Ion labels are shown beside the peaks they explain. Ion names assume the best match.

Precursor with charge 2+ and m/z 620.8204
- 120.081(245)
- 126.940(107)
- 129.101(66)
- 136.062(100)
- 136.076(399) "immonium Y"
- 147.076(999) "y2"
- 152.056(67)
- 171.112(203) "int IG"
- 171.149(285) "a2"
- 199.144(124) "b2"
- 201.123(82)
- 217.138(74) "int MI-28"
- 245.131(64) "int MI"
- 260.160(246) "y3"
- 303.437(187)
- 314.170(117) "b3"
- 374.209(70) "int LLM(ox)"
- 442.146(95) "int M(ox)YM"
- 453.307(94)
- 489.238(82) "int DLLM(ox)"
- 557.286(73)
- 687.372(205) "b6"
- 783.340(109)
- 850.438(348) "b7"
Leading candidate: VVDLLM(ox)YMIGA
Match confidence: 0.99
Other contenders: n/a
Modifications: oxidation on M6
Formula: C56H93N11O16S2
Theoretical neutral mass: 1239.6243 Da
Precursor mass error: +1.6 ppm
Bonds covered: 6 of 10
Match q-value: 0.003
Measured neutral mass: 1239.626 Da
Residues whose order the peaks leave open: L4-M6, G10-A11

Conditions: Digestion: trypsin. Ions fragmented via HCD.